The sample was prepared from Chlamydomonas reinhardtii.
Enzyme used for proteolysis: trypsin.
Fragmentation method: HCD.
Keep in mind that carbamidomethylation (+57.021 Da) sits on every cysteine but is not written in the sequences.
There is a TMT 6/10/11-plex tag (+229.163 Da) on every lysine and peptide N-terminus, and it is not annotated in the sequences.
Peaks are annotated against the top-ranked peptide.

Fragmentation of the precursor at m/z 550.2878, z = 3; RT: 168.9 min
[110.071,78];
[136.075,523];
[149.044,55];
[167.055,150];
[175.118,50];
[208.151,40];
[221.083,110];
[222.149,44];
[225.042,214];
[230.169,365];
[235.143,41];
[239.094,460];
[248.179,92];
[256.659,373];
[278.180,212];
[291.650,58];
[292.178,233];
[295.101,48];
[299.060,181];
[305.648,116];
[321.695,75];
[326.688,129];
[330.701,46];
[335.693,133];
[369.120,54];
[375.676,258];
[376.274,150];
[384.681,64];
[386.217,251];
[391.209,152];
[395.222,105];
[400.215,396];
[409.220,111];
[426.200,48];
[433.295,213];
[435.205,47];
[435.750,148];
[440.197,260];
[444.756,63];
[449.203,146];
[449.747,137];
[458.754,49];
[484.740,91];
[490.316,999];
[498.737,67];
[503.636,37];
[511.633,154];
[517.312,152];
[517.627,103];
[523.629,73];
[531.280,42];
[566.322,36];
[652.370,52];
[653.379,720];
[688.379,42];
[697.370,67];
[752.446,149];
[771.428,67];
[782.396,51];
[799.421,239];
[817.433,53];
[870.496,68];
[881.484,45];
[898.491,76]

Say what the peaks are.
136.075: Imm-Y | 222.149: b2(2+) | 230.169: cleaved tag | 256.659: b3-H3PO4(2+) | 292.178: b4-H3PO4(2+) | 305.648: b3(2+) | 335.693: b5-H3PO4(2+) | 375.676: b5-H2O(2+) | 376.274: y1 | 384.681: b5(2+) | 400.215: b6-H3PO4(2+) | 433.295: y2 | 440.197: b6-H2O(2+) | 449.203: b6(2+) | 449.747: b7-H3PO4(2+) | 490.316: y3 | 498.737: b7(2+) | 517.627: precursor-H3PO4(3+) | 531.280: b8-H3PO4(2+) | 653.379: y4 | 752.446: y5 | 799.421: b6-H3PO4 | 881.484: y6 | 898.491: b7-H3PO4

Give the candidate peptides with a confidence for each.
RGS(ph)ASEVYGGK
Confidence: 0.99